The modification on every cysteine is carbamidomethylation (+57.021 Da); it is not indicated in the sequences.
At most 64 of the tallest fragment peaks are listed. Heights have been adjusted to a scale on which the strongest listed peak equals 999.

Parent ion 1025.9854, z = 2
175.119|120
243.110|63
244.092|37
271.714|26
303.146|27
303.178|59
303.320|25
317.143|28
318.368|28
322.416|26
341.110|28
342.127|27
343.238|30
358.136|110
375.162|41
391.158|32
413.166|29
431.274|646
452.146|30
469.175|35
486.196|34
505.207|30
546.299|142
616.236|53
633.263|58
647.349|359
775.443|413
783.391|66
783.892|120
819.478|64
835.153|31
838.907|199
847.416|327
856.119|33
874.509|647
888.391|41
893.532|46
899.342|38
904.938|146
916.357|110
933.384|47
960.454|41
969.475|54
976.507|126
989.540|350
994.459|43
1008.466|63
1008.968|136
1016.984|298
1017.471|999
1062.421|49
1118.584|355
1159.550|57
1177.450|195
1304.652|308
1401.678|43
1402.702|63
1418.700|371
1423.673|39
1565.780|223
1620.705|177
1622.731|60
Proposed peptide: GGQDQFNWEDVKTDKQR (confident)
Chemical formula: C87H131N27O31; Theoretical neutral mass: 2049.9504 Da; Taxon: Homo sapiens; Residues whose order the peaks leave open: G1-Q3
Fragment ions: precursor-NH3++ = 1017.471; y7 = 874.509; y3 = 431.274; y6 = 775.443; y11 = 1418.700; y5 = 647.349; y9 = 1118.584; y8 = 989.540; y13++ = 847.416; y10 = 1304.652; precursor-H2O++ = 1016.984; y12 = 1565.780; y13-NH3++ = 838.907; b10 = 1177.450; b14 = 1620.705; y14++ = 904.938; y4 = 546.299; y12++ isotope = 783.892; y1 = 175.119; b8-NH3 = 916.357; b4 = 358.136; y12++ = 783.391; b3 = 243.110; y2 = 303.178; b6 = 633.263; b6-NH3 = 616.236; b9 = 1062.421; b8 = 933.384; y11-NH3 = 1401.678; y15-NH3++ = 960.454; int QD = 244.092; b5-NH3 = 469.175; b5 = 486.196; int DQFN = 505.207; b4-NH3 = 341.110

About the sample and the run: The sample is from Homo sapiens. Recorded for this sample: strain: HEK293T; material: cells. The protein sample was treated with trypsin for digestion. Fragmentation | HCD.